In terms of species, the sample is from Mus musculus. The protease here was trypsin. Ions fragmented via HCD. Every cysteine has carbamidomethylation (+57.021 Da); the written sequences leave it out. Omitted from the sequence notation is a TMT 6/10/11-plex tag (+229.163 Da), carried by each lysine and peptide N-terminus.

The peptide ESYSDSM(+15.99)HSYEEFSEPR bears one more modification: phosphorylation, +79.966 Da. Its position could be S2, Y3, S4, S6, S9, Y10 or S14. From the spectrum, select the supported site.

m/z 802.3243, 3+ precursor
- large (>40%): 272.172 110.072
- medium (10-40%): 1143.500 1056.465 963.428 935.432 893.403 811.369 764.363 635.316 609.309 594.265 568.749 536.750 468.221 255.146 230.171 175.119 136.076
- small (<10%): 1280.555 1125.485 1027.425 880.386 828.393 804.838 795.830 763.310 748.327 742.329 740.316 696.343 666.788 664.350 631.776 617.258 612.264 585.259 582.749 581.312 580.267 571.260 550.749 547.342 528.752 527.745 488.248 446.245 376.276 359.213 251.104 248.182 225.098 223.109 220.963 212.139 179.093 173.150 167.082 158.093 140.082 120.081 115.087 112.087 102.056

Assigned site S6: ESYSDS(+79.97)M(+15.99)HSYEEFSEPR. Compatible with b4 at 696.343 and b5 at 811.369: S6. Not compatible: S4. ion(s): b3 at 609.309, b4 at 696.343 and b5 at 811.369 | fits: S6 | does not fit: Y3. The ion evidence from y9 at 1143.500 and y10 at 1280.555 matches a modified S6 and not a modification on S9.

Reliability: 0.98
Ion assignments: {"immonium E": 102.056, "immonium H": 110.072, "immonium R-NH3": 112.087, "immonium F": 120.081, "immonium Y": 136.076, "y1-NH3": 158.093, "y1": 175.119, "int(SY-CO)": 223.109, "int(HS)": 225.098, "cleaved tag": 230.171, "int(SY)": 251.104, "y2-NH3": 255.146, "y2": 272.172, "b1": 359.213, "b2": 446.245, "y4": 488.248, "a3": 581.312, "b8-H3PO4++": 582.749, "b3": 609.309, "y10-H2O++": 631.776, "y5": 635.316, "b4": 696.343, "y6": 764.363, "b5": 811.369, "b6-H3PO4": 880.386, "y7": 893.403, "b7-H3PO4": 1027.425, "y8": 1056.465, "y9-H2O": 1125.485, "y9": 1143.500, "y10": 1280.555}